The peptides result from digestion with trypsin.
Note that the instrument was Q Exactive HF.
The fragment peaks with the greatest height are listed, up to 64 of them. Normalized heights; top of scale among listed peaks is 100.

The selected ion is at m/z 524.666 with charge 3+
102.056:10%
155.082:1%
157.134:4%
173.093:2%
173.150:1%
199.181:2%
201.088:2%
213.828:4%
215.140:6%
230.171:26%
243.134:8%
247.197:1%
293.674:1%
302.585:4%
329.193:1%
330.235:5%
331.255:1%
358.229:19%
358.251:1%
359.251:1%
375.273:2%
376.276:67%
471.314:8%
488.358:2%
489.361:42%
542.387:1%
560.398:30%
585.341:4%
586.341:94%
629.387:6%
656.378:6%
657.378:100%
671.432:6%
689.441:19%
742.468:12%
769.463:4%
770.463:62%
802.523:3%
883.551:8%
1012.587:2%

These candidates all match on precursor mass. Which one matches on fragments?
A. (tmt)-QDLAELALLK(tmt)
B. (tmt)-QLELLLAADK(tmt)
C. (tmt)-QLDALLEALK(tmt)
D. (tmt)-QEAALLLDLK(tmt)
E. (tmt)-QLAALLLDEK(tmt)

Candidate C: (tmt)-QLDALLEALK(tmt).

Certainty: almost certain, 99%
Assignments: 102.056 is imm(E), 173.093 is int(EA-CO), 201.088 is int(EA), 215.140 is int(LE-CO), 230.171 is whole tag, 243.134 is int(LE), 330.235 is a1, 358.229 is b1, 359.251 is y1-NH3, 376.276 is y1, 471.314 is b2, 489.361 is y2, 542.387 is y3-H2O, 560.398 is y3, 586.341 is b3, 629.387 is a4, 657.378 is b4, 671.432 is y4-H2O, 689.441 is y4, 742.468 is a5, 770.463 is b5, 802.523 is y5, 883.551 is b6, 1012.587 is b7